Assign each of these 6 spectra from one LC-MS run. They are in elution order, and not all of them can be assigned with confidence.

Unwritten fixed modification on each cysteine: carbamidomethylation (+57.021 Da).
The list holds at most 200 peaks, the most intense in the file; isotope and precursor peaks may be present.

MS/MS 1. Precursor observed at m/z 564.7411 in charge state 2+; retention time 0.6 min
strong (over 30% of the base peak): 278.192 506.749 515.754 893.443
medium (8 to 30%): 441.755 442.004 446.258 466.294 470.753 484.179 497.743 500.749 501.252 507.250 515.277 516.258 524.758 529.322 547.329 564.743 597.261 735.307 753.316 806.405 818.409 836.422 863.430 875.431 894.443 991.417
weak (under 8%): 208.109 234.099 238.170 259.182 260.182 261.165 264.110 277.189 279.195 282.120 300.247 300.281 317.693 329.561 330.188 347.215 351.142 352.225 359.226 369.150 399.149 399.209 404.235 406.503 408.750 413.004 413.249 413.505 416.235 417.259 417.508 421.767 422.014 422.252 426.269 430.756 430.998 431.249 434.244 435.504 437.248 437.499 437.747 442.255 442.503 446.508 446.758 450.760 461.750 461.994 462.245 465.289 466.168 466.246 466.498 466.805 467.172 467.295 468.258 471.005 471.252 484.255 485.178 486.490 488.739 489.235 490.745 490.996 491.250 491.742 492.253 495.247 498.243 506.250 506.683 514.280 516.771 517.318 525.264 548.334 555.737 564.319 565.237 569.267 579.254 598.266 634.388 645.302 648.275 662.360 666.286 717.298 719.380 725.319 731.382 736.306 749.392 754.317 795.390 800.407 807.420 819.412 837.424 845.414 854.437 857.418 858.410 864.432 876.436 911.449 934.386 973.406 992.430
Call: HGSSDISS[Phospho]PR[Label:13C(6)]
Estimated confidence: almost certain, 98%
Alternative assignments: none
Molecular formula: C35[13C]6H68N15O20P
Theoretical neutral mass: 1127.4704 Da
Source protein: BUD13 homolog (BUD13, Q9BRD0)
Protein positions: 233-242
Peak assignments: 278.192 is y2, 515.754 is prec-H3PO4 2+, 893.443 is y9-H3PO4, 564.743 is prec 2+, 836.422 is y8-H3PO4, 753.316 is b8-H3PO4, 484.179 is b5, 516.258 is prec-H3PO4 2+ isotope, 597.261 is b6, 991.417 is y9, 547.329 is y5-H3PO4, 894.443 is y9-H3PO4 isotope, 282.120 is b3, 749.392 is y7-H3PO4, 466.168 is b5-H2O, 569.267 is a6, 934.386 is y8, 434.244 is y4-H3PO4, 837.424 is y8-H3PO4 isotope, 555.737 is prec-H2O 2+, 264.110 is b3-H2O, 261.165 is y2-NH3, 754.317 is b8-H3PO4 isotope, 579.254 is b6-H2O, 260.182 is y2-H2O, 279.195 is y2 isotope, 351.142 is b4-H2O, 662.360 is y6-H3PO4, 666.286 is b7-H2O, 369.150 is b4, 347.215 is y3-H3PO4, 485.178 is b5 isotope, 598.266 is b6 isotope, 645.302 is y5, 973.406 is y9-H2O, 548.334 is y5-H3PO4 isotope

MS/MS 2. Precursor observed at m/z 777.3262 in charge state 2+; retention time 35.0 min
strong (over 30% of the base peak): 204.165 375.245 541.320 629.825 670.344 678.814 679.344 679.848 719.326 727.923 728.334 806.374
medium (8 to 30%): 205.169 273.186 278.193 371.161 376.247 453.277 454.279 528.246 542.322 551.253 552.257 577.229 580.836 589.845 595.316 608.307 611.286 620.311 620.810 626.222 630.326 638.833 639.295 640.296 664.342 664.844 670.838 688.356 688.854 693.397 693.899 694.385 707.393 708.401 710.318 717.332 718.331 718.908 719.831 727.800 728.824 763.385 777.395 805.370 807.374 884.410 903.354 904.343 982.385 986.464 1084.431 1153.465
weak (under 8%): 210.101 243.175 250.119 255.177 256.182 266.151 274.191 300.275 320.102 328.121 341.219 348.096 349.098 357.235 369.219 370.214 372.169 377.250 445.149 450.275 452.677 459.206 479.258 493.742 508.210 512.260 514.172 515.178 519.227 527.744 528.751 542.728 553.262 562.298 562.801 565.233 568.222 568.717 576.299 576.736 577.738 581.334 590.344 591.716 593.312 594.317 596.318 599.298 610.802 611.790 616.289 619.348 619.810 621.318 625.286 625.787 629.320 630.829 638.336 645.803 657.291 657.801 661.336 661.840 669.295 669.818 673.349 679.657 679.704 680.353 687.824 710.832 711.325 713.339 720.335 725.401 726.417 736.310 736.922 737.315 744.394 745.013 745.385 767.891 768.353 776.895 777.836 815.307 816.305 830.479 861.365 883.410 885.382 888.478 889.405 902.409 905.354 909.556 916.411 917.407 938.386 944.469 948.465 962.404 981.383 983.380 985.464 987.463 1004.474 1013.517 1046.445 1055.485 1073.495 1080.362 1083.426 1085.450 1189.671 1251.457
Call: unidentified

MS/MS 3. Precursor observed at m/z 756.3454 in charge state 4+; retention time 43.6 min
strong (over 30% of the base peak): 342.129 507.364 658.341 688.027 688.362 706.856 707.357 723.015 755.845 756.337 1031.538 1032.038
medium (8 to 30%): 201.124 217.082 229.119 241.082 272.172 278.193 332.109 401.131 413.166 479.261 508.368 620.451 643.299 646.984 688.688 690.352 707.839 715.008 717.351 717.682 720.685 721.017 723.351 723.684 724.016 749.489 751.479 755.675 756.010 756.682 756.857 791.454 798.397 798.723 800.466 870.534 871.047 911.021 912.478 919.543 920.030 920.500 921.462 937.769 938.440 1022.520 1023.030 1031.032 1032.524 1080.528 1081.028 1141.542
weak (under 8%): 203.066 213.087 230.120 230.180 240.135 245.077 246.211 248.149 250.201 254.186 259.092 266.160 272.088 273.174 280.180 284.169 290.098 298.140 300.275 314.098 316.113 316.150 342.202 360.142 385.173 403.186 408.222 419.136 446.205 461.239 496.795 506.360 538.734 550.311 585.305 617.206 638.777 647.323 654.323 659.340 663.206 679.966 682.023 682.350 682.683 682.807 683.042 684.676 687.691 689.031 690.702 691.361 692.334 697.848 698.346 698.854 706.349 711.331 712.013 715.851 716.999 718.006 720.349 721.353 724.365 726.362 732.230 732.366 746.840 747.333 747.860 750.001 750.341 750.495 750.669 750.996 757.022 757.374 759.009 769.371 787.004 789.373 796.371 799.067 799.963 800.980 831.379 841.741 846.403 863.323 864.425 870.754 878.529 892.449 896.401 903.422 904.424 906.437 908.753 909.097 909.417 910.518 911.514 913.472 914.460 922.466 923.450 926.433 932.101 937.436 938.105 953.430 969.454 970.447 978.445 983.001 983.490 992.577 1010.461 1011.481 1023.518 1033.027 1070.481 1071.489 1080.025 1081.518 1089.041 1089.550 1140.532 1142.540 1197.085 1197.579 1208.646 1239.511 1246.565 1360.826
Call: ISDSESEDPPR[Label:13C(6)]NQAS[Phospho]DSENEELPK[Label:2H(4)]PR[Label:13C(6)]
Estimated confidence: more likely than not, 65%
Alternative assignments: ISDSESEDPPR[Label:13C(6)]NQASDS[Phospho]ENEELPK[Label:2H(4)]PR[Label:13C(6)] [less likely, 35%]
The site of the modification is ambiguous.
Source protein: Protein IWS1 homolog (IWS1, Q96ST2)
Protein positions: 273-298
Peak assignments (top candidate): 1031.538 is y18-H3PO4 2+, 1032.038 is y18-H3PO4 2+ isotope, 507.364 is y4, 720.685 is y18 3+, 201.124 is b2, 1080.528 is y18 2+, 721.017 is y18 3+ isotope, 1081.028 is y18 2+ isotope, 278.193 is y2, 749.489 is y6, 620.451 is y5, 508.368 is y4 isotope, 992.577 is y8, 878.529 is y7, 732.366 is y13-H3PO4 2+, 1197.579 is y21-H3PO4 2+ isotope, 721.353 is y18 3+ 2nd isotope, 1089.550 is y19-H3PO4 2+ isotope, 316.150 is b3, 1197.085 is y21-H3PO4 2+, 385.173 is b4-H2O, 1208.646 is y10, 1089.041 is y19-H3PO4 2+, 750.495 is y6 isotope, 983.001 is y17-H3PO4 2+, 863.323 is b8, 298.140 is b3-H2O, 254.186 is y4 2+, 496.795 is y8 2+, 403.186 is b4

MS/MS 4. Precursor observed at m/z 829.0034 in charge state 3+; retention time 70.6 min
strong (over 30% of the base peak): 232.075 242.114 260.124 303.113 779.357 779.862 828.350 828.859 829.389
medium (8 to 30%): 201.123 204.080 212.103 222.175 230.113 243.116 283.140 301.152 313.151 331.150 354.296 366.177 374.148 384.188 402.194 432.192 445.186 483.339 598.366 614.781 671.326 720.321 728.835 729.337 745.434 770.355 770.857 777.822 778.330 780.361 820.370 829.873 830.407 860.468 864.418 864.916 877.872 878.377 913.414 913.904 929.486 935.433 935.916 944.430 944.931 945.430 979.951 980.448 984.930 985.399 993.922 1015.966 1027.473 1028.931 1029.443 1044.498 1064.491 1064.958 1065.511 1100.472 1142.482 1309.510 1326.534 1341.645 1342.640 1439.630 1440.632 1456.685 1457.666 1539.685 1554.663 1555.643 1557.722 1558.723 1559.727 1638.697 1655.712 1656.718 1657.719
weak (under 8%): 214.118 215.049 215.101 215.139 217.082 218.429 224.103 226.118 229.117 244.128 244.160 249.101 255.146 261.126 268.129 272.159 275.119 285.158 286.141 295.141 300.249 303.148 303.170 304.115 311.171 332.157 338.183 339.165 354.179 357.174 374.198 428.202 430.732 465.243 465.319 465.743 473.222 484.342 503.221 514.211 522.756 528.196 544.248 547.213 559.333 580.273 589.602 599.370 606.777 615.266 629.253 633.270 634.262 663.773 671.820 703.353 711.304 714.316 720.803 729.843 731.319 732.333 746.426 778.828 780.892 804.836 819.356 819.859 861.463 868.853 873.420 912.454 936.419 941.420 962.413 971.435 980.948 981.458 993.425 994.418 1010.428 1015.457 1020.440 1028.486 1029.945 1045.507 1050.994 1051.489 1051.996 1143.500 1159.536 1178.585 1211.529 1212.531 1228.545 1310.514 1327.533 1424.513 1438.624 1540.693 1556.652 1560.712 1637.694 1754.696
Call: TSAAACAVTDLS[Phospho]DDS[Phospho]DFDEK[Label:2H(4)]AK[Label:2H(4)]
Estimated confidence: almost certain, 99%
Alternative assignments: none
Molecular formula: C94H143[2H]8N25O47P2S
Theoretical neutral mass: 2483.9892 Da
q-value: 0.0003
Source protein: Something about silencing protein 10 (UTP3, Q9NQZ2)
Protein positions: 354-375
Peak assignments: 242.114 is b3-H2O, 260.124 is b3, 232.075 is internal AC, 303.113 is internal AAC, 483.339 is y4, 212.103 is internal SAA-H2O, 913.414 is y16-H3PO4 2+, 402.194 is b5, 1439.630 is y12-H3PO4, 745.434 is y6, 384.188 is b5-H2O, 777.822 is y13-H3PO4 2+, 374.148 is internal AAAC, 201.123 is internal VT, 598.366 is y5, 222.175 is y2, 313.151 is b4-H2O, 720.321 is y12-H3PO4 2+, 778.330 is y13-H3PO4 2+ isotope, 1326.534 is y11-H3PO4, 1440.632 is y12-H3PO4 isotope, 204.080 is internal AC-CO, 1028.931 is y18-H3PO4 2+, 993.922 is y17-H3PO4 2+ isotope, 860.468 is y7, 1142.482 is y9, 243.116 is b3-H2O isotope, 301.152 is internal SAAA, 929.486 is y8-H3PO4, 230.113 is internal SAA, 432.192 is internal CAVT, 354.296 is y3, 993.425 is y17-H3PO4 2+, 484.342 is y4 isotope, 732.333 is b8, 304.115 is internal AAC isotope, 261.126 is b3 isotope, 1159.536 is y10-H3PO4, 599.370 is y5 isotope, 229.117 is internal DL, 663.773 is y11-H3PO4 2+, 214.118 is internal AAA, 633.270 is b7, 465.243 is y8-H3PO4 2+, 1424.513 is y11, 1010.428 is y8-NH3, 994.418 is y17-H3PO4 2+ 2nd isotope, 1143.500 is y21-H3PO4 2+, 217.082 is internal TD, 1327.533 is y11-H3PO4 isotope, 522.756 is y9-H3PO4 2+, 580.273 is y10-H3PO4 2+, 778.828 is y13-H3PO4 2+ 2nd isotope, 430.732 is y7 2+, 272.159 is internal AVT, 465.743 is y8-H3PO4 2+ isotope

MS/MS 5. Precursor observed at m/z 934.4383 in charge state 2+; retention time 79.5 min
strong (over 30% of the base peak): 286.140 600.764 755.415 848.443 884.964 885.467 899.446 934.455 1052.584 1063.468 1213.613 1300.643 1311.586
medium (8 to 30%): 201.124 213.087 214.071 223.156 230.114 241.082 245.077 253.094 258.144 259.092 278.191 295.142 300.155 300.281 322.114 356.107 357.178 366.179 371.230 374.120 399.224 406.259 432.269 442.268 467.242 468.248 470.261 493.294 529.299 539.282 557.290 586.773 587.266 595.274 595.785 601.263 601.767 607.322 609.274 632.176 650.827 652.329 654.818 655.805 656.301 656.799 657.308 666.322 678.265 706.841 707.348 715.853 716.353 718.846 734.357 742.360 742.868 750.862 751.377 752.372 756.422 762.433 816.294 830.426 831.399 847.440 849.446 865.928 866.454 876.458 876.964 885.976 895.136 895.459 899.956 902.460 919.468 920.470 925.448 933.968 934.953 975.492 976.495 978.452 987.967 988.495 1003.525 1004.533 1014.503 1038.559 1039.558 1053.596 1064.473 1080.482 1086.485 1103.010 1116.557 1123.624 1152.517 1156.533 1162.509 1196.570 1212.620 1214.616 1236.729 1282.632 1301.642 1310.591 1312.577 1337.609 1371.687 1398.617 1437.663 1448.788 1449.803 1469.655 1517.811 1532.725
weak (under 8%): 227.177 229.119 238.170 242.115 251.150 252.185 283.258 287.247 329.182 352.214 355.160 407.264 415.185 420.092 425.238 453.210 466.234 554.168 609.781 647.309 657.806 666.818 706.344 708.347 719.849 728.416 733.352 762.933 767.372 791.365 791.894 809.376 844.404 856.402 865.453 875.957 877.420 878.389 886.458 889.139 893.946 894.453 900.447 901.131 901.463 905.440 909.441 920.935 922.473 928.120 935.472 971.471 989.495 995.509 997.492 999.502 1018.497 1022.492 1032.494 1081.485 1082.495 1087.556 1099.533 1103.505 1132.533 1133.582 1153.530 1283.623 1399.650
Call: HDS[Phospho]PDLAPNVTYSLPR[Label:13C(6)]
Estimated confidence: more likely than not, 70%
Alternative assignments: something else [less likely, 30%]
Peak assignments: 1052.584 is y9, 1448.788 is y13, 1123.624 is y10, 253.094 is b2, 1517.811 is y14-H3PO4, 322.114 is b3-H3PO4, 632.176 is b5, 816.294 is b7, 1449.803 is y13 isotope, 1053.596 is y9 isotope, 278.191 is y2, 420.092 is b3

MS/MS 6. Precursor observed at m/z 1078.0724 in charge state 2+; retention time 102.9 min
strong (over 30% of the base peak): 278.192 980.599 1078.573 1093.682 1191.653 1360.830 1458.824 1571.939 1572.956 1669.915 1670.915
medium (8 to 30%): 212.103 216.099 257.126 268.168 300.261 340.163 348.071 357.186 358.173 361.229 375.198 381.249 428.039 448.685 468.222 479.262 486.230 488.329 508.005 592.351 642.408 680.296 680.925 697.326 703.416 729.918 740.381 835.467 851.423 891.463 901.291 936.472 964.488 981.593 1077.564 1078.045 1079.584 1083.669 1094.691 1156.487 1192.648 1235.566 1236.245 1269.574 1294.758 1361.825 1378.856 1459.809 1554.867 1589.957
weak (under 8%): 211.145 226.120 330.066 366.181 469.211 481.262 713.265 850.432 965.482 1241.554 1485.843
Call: AGQTQPNPGILPIQPALT[Phospho]PR[Label:13C(6)]
Estimated confidence: highly likely, 90%
Alternative assignments: none
Molecular formula: C86[13C]6H154N27O30P
Theoretical neutral mass: 2154.1294 Da
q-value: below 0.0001
Source protein: AP2-associated protein kinase 1 (AAK1, Q2M2I8)
Protein positions: 372-391
Peak assignments: 278.192 is y2, 1571.939 is y15-H3PO4, 980.599 is y9-H3PO4, 1360.830 is y13-H3PO4, 1669.915 is y15, 1572.956 is y15-H3PO4 isotope, 1093.682 is y10-H3PO4, 1458.824 is y13, 1670.915 is y15 isotope, 1191.653 is y10, 740.381 is y6, 1361.825 is y13-H3PO4 isotope, 592.351 is internal PNPGIL, 340.163 is b4-H2O, 358.173 is b4, 486.230 is b5, 642.408 is y6-H3PO4, 468.222 is b5-H2O, 212.103 is internal PN, 257.126 is b3, 1192.648 is y10 isotope, 697.326 is b7, 981.593 is y9-H3PO4 isotope, 964.488 is b10, 361.229 is y3-H3PO4, 851.423 is y7-NH3, 729.918 is y13 2+, 835.467 is y15 2+, 1094.691 is y10-H3PO4 isotope, 381.249 is internal PGIL, 680.925 is y13-H3PO4 2+, 268.168 is internal PGI, 1554.867 is y14-H2O, 479.262 is internal PNPGI, 680.296 is b7-NH3, 469.211 is b5-NH3, 226.120 is internal QP, 850.432 is y7-H2O, 211.145 is internal LP

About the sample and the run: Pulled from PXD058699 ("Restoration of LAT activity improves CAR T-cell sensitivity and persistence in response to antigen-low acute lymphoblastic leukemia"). Organism: Homo sapiens. The sample: strain: Jurkat (CD22BBz CAR clone) co-incubated with NALM6; material: cells; time: 15 min co-incubation; extract: phosphopeptides (TiO2 and Fe-NTA enrichment); fraction: high pH fraction 5. Proteins were proteolysed with trypsin. Spectra were recorded on Q Exactive HF-X using HCD fragmentation.